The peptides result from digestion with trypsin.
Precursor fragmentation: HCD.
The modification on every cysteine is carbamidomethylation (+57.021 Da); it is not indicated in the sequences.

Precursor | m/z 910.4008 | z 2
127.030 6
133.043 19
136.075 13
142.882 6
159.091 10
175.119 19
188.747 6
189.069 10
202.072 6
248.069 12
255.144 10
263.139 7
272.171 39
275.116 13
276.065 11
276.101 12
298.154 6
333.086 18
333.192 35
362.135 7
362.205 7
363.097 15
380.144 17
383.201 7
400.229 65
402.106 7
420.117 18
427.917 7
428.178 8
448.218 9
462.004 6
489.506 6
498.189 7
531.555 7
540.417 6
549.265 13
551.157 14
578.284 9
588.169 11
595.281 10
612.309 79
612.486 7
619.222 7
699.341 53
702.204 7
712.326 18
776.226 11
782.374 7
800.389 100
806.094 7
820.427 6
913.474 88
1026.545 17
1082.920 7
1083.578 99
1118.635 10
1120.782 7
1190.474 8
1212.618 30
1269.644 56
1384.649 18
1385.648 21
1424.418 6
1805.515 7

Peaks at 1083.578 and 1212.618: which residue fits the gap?
The gap amounts to 129.040; the matching residue is glutamate (E) at residue mass 129.043.

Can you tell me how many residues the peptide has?
It has 17 residues.

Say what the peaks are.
[(175.119, "y1 +R"), (272.171, "y2 +P"), (400.229, "y3 +Q"), (612.309, "y5 +PD"), (699.341, "y6 +S"), (800.389, "y7 +T"), (913.474, "y8 +L"), (1083.578, "y10 +GL"), (1212.618, "y11 +E"), (1269.644, "y12 +G"), (189.069, "b2 +MG"), (276.101, "b3 +S"), (551.157, "b5 +CD"), (255.144, "y2-NH3"), (383.201, "y3-NH3"), (595.281, "y5-NH3"), (782.374, "y7-H2O"), (776.226, "b8-H2O"), (1190.474, "b12-H2O"), (248.069, "int(SC)"), (276.065, "int(CD)"), (333.086, "int(CDG)"), (363.097, "int(SCD)"), (420.117, "int(GSCD)"), (428.178, "int(SPDQ)"), (133.043, "immonium C(cam)")]

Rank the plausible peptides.
MGSCDGEGLLTSPDQPR
Confidence: confident
Other candidates: nothing close